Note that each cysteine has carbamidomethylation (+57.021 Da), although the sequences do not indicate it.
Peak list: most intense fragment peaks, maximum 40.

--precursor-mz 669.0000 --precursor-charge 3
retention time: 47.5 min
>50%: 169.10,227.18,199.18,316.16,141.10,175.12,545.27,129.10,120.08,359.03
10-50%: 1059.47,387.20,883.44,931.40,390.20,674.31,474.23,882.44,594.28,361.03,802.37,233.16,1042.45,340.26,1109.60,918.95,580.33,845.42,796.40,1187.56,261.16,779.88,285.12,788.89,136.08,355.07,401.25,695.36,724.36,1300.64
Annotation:
ion	m/z
y1	175.12
y3	387.20
y4	474.23
y5	545.27
y6	674.31
y7	802.37
y8	931.40
y9	1059.47
y10	1187.56
y10++	594.28
y11	1300.64
y12++	724.36
y13++	788.89
y14++	845.42
y15++	918.95
b2	169.10
b3	316.16
y9-NH3	1042.45
y13-H2O++	779.88
a2	141.10
int(FL-CO)	233.16
int(FL)	261.16
int(FLE)	390.20
immonium F	120.08
Rank 1: PAFLEFLKQEQEASPDR
Confidence: 90%
Mods: none; Source protein: Rho guanine nucleotide exchange factor 10 (ARHGEF10, O15013); Location: 537-553; Residues the ladder does not order: P1-A2, P15-D16

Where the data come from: Source species: Homo sapiens. The protease used was trypsin. Fragmentation by HCD.